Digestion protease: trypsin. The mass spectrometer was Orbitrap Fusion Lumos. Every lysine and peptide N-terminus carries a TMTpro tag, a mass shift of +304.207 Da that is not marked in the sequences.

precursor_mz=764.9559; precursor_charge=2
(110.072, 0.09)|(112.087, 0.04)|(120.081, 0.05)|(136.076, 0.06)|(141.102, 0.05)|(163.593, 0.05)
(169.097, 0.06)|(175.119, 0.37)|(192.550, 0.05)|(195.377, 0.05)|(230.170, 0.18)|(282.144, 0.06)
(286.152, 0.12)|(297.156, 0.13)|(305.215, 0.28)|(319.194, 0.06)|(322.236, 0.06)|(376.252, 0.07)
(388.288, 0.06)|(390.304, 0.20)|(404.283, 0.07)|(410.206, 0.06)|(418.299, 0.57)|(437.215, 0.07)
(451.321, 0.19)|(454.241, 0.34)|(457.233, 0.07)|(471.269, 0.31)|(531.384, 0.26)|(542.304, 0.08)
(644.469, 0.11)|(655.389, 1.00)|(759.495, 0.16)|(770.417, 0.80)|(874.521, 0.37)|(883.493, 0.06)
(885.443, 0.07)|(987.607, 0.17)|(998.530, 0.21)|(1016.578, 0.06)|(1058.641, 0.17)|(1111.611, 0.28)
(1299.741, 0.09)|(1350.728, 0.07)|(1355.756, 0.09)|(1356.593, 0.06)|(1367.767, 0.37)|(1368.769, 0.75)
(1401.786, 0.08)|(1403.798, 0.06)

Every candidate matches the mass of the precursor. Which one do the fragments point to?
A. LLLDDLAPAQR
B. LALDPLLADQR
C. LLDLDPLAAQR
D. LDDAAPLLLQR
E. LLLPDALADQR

A, LLLDDLAPAQR. Matched b and y ions by option: 15 for A, 3 for B, 10 for C, 3 for D and 7 for E.

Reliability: 99%
Annotation: {"imm(R-NH3)": 112.087, "internal AP-CO": 141.102, "internal AP": 169.097, "y1": 175.119, "y2-NH3": 286.152, "internal PAQ": 297.156, "cleaved tag": 305.215, "a1": 390.304, "b1": 418.299, "y4-NH3": 454.241, "internal LLDD": 457.233, "y4": 471.269, "b2": 531.384, "y5": 542.304, "b3": 644.469, "y6": 655.389, "b4": 759.495, "y7": 770.417, "b5": 874.521, "y8": 885.443, "b6": 987.607, "y9": 998.530, "b7": 1058.641, "y10": 1111.611}